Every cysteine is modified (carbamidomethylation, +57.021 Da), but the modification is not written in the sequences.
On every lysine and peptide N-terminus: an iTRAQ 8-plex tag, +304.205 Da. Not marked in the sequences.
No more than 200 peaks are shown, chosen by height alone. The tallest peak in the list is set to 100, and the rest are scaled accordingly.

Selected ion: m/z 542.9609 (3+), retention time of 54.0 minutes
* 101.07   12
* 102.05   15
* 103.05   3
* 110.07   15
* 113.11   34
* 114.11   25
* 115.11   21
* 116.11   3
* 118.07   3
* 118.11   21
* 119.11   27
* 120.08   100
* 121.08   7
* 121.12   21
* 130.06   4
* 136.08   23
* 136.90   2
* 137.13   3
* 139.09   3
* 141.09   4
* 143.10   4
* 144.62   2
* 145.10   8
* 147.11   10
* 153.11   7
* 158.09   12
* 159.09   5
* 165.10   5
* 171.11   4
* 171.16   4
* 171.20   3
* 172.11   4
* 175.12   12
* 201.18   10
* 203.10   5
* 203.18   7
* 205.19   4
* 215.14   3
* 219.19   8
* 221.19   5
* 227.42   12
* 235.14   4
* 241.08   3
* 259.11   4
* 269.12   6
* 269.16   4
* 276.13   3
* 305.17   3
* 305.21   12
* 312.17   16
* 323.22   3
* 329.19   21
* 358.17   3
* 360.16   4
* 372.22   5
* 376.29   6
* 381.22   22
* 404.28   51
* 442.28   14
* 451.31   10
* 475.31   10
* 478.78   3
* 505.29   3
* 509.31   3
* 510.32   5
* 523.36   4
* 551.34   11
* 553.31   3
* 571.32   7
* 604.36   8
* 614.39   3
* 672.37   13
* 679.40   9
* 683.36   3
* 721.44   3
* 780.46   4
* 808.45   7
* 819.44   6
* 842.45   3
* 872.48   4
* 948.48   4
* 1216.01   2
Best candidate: VFQEFTELPGR
Posterior probability: 99%
Modified residues: only the fixed ones
Chemical formula: C68[13C]7H115N18[15N]O21
Theoretical neutral mass: 1625.8720 Da
Error: -6.8 ppm
Bond coverage: 9 of 10
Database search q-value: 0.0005
Protein: NADH dehydrogenase [ubiquinone] 1 alpha subcomplex subunit 10, mitochondrial (NDUFA10, A0A452ELE4)
Residues: 327-337
Organism: Capra hircus
Measured neutral mass: 1625.861 Da
Annotated peaks: 101.07 (imm(Q)), 102.05 (imm(E)), 113.11 (tag reporter), 114.11 (tag reporter), 115.11 (tag reporter), 116.11 (tag reporter), 118.11 (tag reporter), 119.11 (tag reporter), 121.12 (tag reporter), 158.09 (y1-NH3+), 165.10 (y3++), 175.12 (y1+), 312.17 (y3-NH3+), 329.19 (y3+), 376.29 (a1+), 404.28 (b1+), 442.28 (y4+), 523.36 (a2+), 551.34 (b2+), 553.31 (y5-H2O+), 571.32 (y5+), 672.37 (y6+), 679.40 (b3+), 780.46 (a4+), 808.45 (b4+), 819.44 (y7+), 948.48 (y8+)

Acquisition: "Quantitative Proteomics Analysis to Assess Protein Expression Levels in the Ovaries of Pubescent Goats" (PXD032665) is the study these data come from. Sample species: Capra hircus. The proteins were cleaved with trypsin. Analysis was carried out on Q Exactive HF.